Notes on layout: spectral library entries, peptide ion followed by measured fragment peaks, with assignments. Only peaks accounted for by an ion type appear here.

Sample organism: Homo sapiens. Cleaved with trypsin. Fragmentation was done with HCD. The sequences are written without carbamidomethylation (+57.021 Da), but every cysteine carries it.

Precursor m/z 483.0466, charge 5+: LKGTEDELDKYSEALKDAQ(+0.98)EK
<pre>
129.103 : 100% (y1-18)
130.088 : 16% (y1-17)
136.077 : 17% (Y immonium)
147.114 : 18% (y1)
242.188 : 6% (b2)
258.147 : 26% (y2-18)
276.158 : 25% (y2)
288.121 : 7% (internal GTE)
315.169 : 9% (internal KDA)
360.184 : 7% (y6^2)
401.204 : 3% (internal SEAL)
403.149 : 3% (internal GTED)
416.217 : 3% (internal KGTE)
416.727 : 3% (y7^2)
444.212 : 8% (internal KDAQ(+0.98))
452.246 : 19% (y8^2)
470.913 : 7% (y12^3)
476.239 : 18% (y4)
503.582 : 7% (b13^3)
509.257 : 12% (y13^3)
511.291 : 3% (b5-18)
529.299 : 9% (b5)
546.949 : 10% (y14^3)
547.285 : 15% (y14^3 iso1)
560.283 : 14% (y10^2)
591.267 : 28% (y5)
626.323 : 3% (b6-18)
628.316 : 7% (y16^3)
641.817 : 13% (y11^2)
642.321 : 14% (y11^2 iso1)
644.332 : 9% (b6)
671.319 : 3% (y17^3)
705.870 : 7% (y12^2)
706.369 : 8% (y12^2 iso1)
719.365 : 17% (y6)
763.377 : 7% (y13^2)
832.445 : 9% (y7)
903.489 : 6% (y8)
1119.548 : 2% (y10)
</pre>
Conf.: 99%

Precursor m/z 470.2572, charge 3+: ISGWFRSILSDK
<pre>
120.081 : 8% (F immonium)
129.102 : 27% (y1-18)
130.086 : 23% (y1-17)
145.061 : 2% (internal SG)
147.113 : 31% (y1)
159.092 : 16% (W immonium)
173.128 : 19% (a2)
201.123 : 12% (b2)
203.066 : 2% (internal SD)
216.114 : 2% (internal GW-28)
244.109 : 2% (internal GW)
244.130 : 3% (y2-18)
262.139 : 17% (y2)
331.138 : 3% (internal SGW)
349.172 : 22% (y3)
462.255 : 9% (y4)
483.274 : 5% (y8^2)
504.290 : 2% (internal FRSI)
576.317 : 6% (y9^2)
604.825 : 39% (y10^2)
639.335 : 7% (y11-18^2)
648.341 : 100% (y11^2)
662.372 : 5% (y6)
801.445 : 3% (y7-17)
806.430 : 5% (a7)
834.424 : 11% (b7)
919.515 : 9% (a8)
929.503 : 3% (b8-18)
947.510 : 23% (b8)
965.537 : 6% (y8)
</pre>
Conf.: 99%

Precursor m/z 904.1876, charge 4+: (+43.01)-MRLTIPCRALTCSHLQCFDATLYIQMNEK
<pre>
258.145 : 8% (y2-18)
373.173 : 8% (y3-17)
390.197 : 25% (y3)
405.214 : 10% (internal YIQ)
521.240 : 32% (y4)
580.955 : 29% (b14^3)
618.647 : 17% (b15^3)
631.287 : 8% (y5-18)
632.270 : 18% (y5-17)
649.298 : 40% (y5)
658.368 : 10% (b5)
661.336 : 49% (b16^3)
714.677 : 27% (b17^3)
762.382 : 50% (y6)
763.702 : 8% (b18^3)
793.390 : 8% (b13-18^2)
802.045 : 72% (b19^3)
825.726 : 26% (b20^3)
826.056 : 49% (b20^3 iso1)
848.396 : 6% (y21^3)
859.408 : 37% (b21^3)
870.927 : 57% (b14^2)
897.097 : 12% (b22^3)
899.936 : 24% (precursor-17^4)
900.183 : 38% (precursor-17^4 iso1)
900.441 : 34% (y22^3)
908.429 : 7% (y7-17)
925.445 : 100% (y7)
927.463 : 59% (b15^2)
951.455 : 10% (b23^3)
991.498 : 21% (b16^2)
1038.532 : 49% (y8)
1139.582 : 45% (y9)
1202.556 : 10% (b19^2)
1210.613 : 41% (y10)
1325.635 : 48% (y11)
1345.154 : 9% (b22^2)
1472.706 : 28% (y12)
1632.744 : 35% (y13)
1760.809 : 7% (y14)
</pre>
Conf.: 99%